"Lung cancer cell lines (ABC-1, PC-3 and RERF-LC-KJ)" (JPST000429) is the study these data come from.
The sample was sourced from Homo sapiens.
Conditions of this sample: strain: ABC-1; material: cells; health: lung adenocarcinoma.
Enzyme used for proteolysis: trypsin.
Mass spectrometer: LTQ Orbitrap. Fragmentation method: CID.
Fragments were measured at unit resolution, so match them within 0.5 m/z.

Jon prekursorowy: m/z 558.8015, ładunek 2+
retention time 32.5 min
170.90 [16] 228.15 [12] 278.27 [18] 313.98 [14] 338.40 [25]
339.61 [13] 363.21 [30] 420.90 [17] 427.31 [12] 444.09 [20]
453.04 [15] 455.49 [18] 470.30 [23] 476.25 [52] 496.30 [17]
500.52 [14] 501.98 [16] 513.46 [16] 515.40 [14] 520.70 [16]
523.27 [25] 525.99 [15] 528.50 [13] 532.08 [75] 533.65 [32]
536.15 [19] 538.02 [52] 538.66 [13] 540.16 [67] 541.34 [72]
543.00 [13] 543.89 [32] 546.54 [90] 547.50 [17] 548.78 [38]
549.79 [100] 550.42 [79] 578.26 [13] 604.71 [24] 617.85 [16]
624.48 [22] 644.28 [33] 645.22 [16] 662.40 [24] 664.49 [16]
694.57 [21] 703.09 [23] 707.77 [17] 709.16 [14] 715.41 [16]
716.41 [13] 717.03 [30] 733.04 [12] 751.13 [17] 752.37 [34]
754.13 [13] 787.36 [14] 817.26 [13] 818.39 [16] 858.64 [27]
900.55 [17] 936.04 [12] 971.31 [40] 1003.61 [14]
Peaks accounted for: 363.21 -> y3 +SEK, 476.25 -> y4 +L, 817.26 -> y7 +NVQ, 1003.61 -> y9 +GE, 513.46 -> b5, 496.30 -> b5-NH3, 549.79 -> parent-H2O++
Peptide call: IGENVQLSEK
Chance of being right: 99%
Modified residues: none
Calculated mass: 1115.5823 Da
Share of listed intensity explained: 15%
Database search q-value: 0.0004
Source protein: Membrane-associated guanylate kinase, WW and PDZ domain-containing protein 3 (MAGI3, Q5TCQ9)
Taxon: Homo sapiens
Observed mass: 1115.588 Da